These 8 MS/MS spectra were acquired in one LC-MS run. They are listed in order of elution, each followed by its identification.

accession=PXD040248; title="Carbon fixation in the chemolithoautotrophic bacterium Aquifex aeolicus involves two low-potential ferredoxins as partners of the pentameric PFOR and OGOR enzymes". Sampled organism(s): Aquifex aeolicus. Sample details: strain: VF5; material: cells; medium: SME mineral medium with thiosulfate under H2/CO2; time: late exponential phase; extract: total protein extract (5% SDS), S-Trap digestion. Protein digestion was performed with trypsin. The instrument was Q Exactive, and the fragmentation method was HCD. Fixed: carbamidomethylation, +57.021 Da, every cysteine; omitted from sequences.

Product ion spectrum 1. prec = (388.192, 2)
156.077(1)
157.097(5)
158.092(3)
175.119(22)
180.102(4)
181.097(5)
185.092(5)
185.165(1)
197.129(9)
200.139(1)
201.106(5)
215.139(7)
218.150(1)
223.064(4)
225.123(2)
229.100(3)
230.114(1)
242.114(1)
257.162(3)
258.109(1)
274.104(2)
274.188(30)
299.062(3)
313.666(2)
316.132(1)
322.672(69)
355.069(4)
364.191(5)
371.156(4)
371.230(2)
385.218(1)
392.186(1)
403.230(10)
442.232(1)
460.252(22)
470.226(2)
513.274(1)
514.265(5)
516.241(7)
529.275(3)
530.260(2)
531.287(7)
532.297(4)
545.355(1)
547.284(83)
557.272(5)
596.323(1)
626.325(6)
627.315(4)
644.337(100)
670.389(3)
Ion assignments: 175.119 is y1+ | 274.188 is y2+ | 403.230 is y3+ | 460.252 is y4+ | 547.284 is y5+ | 644.337 is y6+ | 322.672 is y6++ | 229.100 is b2+ | 316.132 is b3+ | 158.092 is y1-NH3+ | 257.162 is y2-NH3+ | 385.218 is y3-H2O+ | 529.275 is y5-H2O+ | 530.260 is y5-NH3+ | 626.325 is y6-H2O+ | 627.315 is y6-NH3+ | 313.666 is y6-H2O++ | 201.106 is a2+ | 157.097 is int(PS-CO) | 185.092 is int(PS) | 242.114 is int(PSG) | 274.104 is int(SGE) | 371.156 is int(PSGE) | 470.226 is int(PSGEV)
Best match: MPSGEVR [confident]

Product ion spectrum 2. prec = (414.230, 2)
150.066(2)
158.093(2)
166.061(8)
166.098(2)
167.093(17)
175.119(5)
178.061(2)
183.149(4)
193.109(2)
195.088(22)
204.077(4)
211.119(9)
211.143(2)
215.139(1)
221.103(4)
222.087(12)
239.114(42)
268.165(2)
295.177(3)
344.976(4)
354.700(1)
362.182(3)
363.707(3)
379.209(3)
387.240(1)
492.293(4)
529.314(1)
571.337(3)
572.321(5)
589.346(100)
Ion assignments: 175.119 is y1+ | 379.209 is y3+ | 492.293 is y4+ | 589.346 is y5+ | 295.177 is y5++ | 363.707 is y6++ | 239.114 is b2+ | 158.093 is y1-NH3+ | 362.182 is y3-NH3+ | 572.321 is y5-NH3+ | 221.103 is b2-H2O+ | 211.119 is a2+ | 183.149 is int(PI-CO) | 211.143 is int(PI) | 268.165 is int(PIG)
Best match: THPIGFR [confident]

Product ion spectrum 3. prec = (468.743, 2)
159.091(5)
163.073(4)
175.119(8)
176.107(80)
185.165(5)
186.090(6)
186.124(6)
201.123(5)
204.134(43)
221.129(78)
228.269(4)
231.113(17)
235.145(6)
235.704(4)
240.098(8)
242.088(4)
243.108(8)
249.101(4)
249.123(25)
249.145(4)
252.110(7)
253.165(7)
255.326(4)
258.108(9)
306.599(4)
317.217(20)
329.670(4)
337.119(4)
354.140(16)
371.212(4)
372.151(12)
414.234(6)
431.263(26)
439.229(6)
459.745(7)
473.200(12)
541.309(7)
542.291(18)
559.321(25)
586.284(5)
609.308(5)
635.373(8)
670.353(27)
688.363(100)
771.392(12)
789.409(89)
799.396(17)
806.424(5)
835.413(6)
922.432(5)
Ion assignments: 204.134 is y2+ | 317.217 is y3+ | 431.263 is y4+ | 559.321 is y5+ | 688.363 is y6+ | 789.409 is y7+ | 249.123 is b2+ | 186.124 is y2-H2O+ | 414.234 is y4-NH3+ | 542.291 is y5-NH3+ | 670.353 is y6-H2O+ | 771.392 is y7-H2O+ | 231.113 is b2-H2O+ | 221.129 is a2+ | 240.098 is int(EQ-H2O) | 243.108 is int(QN) | 258.108 is int(EQ) | 354.140 is int(EQN-H2O) | 372.151 is int(EQN) | 473.200 is int(TEQN)
Best match: FTEQNIGK [confident]

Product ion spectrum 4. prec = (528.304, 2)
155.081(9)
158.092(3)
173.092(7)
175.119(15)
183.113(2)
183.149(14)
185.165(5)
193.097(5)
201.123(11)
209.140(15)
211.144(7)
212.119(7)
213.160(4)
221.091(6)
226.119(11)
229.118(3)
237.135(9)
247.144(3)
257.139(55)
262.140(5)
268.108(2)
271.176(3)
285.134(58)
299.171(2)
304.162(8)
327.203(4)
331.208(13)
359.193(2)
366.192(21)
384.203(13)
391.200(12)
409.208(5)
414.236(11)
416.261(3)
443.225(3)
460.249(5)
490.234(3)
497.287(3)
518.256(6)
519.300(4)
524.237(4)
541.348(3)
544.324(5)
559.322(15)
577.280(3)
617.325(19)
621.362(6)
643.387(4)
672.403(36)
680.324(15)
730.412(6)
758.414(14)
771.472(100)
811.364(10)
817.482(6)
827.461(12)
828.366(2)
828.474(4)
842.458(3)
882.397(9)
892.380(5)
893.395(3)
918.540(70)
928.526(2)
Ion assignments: 175.119 is y1+ | 331.208 is y3+ | 460.249 is y4+ | 559.322 is y5+ | 672.403 is y6+ | 771.472 is y7+ | 918.540 is y8+ | 285.134 is b2+ | 384.203 is b3+ | 497.287 is b4+ | 158.092 is y1-NH3+ | 443.225 is y4-NH3+ | 366.192 is b3-H2O+ | 257.139 is a2+ | 519.300 is precursor-H2O++ | 185.165 is int(VI-CO) | 201.123 is int(VE-CO) | 213.160 is int(VI) | 229.118 is int(VE) | 247.144 is int(FV)
Best match: HFVIVEGVR [confident]

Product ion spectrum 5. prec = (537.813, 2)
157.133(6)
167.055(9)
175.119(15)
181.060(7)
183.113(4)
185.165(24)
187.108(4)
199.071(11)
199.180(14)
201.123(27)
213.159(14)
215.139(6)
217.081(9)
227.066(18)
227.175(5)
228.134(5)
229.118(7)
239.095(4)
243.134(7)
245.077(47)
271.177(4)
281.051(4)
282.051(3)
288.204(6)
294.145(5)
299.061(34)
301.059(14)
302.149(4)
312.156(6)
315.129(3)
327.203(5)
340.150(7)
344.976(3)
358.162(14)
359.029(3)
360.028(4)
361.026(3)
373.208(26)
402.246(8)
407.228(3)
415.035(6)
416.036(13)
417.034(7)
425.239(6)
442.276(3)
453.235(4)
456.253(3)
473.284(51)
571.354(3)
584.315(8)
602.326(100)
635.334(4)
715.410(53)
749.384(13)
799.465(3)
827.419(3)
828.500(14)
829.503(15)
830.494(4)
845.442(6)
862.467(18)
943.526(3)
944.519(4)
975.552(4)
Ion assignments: 373.208 is y3+ | 635.334 is y5+ | 749.384 is y6+ | 862.467 is y7+ | 975.552 is y8+ | 213.159 is b2+ | 799.465 is b7+ | 845.442 is y7-NH3+ | 185.165 is a2+
Best match: VLINVYPEK [fairly confident]
Another precursor seems to contribute: EDLLEANIR (2+), giving 175.119 is y1+ | 245.077 is b2+ | 288.204 is y2+ | 358.162 is b3+ | 402.246 is y3+ | 473.284 is y4+ | 602.326 is y5+ | 715.410 is y6+ | 943.526 is y8+

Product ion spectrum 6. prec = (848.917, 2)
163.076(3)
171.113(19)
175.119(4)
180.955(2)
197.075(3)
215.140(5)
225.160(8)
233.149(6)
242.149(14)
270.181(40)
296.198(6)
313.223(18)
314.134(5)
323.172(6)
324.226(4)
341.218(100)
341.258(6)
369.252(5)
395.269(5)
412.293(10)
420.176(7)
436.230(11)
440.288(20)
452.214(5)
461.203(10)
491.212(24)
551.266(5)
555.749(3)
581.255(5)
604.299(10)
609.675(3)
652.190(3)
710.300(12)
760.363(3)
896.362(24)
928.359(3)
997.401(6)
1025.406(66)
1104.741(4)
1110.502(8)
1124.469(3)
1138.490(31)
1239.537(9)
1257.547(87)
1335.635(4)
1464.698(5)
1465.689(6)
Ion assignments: 233.149 is y2+ | 1257.547 is y11+ | 171.113 is b2+ | 270.181 is b3+ | 341.218 is b4+ | 440.288 is b5+ | 1335.635 is b13+ | 1464.698 is b14+ | 215.140 is y2-H2O+ | 1239.537 is y11-H2O+ | 313.223 is a4+ | 412.293 is a5+ | 242.149 is int(AVA) | 323.172 is int(PPQ) | 452.214 is int(PPQE) | 581.255 is int(PPQEE) | 710.300 is int(PPQEEE) | 1465.689 is b14+ isotope
Best match: VAVAVPPQEEEGEEIT [fairly confident]

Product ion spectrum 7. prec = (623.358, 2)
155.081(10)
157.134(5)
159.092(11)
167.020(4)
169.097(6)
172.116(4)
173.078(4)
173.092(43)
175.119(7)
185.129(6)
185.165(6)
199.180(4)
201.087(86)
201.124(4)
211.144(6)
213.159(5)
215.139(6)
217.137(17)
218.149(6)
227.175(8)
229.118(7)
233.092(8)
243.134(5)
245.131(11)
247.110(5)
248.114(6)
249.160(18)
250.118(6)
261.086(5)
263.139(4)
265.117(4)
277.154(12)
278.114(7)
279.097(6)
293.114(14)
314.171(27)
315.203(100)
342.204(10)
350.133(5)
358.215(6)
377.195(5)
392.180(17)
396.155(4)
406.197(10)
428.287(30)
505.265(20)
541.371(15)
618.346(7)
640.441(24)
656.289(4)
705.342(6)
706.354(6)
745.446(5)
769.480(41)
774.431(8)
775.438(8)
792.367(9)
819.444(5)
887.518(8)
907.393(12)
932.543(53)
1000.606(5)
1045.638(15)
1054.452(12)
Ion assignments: 218.149 is y2+ | 315.203 is y3+ | 428.287 is y4+ | 541.371 is y5+ | 640.441 is y6+ | 769.480 is y7+ | 932.543 is y8+ | 1045.638 is y9+ | 201.087 is b2+ | 314.171 is b3+ | 705.342 is b6+ | 201.124 is y2-NH3+ | 173.092 is a2+ | 169.097 is int(PA) | 185.165 is int(VI-CO) | 199.180 is int(IL-CO) | 211.144 is int(LP) | 213.159 is int(VI) | 215.139 is int(EI-CO) | 227.175 is int(IL) | 229.118 is int(EV) | 243.134 is int(EI) | 249.160 is int(IY-CO) | 265.117 is int(YE-CO) | 277.154 is int(IY) | 293.114 is int(YE) | 342.204 is int(EVI) | 392.180 is int(YEV) | 406.197 is int(EIY) | 505.265 is int(IYEV)
Best match: AEIYEVILPAK [confident]

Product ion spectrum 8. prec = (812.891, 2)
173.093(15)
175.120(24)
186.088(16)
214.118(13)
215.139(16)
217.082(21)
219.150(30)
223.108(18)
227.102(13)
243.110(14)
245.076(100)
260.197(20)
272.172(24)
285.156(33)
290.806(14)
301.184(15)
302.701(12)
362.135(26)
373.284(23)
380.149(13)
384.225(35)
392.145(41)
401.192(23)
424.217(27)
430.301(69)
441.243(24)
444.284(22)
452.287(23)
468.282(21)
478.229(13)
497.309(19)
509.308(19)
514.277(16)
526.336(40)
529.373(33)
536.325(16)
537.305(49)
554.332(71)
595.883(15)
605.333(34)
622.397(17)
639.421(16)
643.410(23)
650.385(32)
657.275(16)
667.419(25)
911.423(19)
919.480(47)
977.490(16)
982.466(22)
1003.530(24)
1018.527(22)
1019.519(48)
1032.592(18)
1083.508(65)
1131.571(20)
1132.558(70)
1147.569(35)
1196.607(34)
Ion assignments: 175.120 is y1+ | 272.172 is y2+ | 911.423 is y7+ | 982.466 is y8+ | 1083.508 is y9+ | 1196.607 is y10+ | 186.088 is b2+ | 243.110 is b3+ | 1019.519 is y9-CH4SO+
Best match: GQGWITAEYSM[+15.9949]LPR [fairly confident]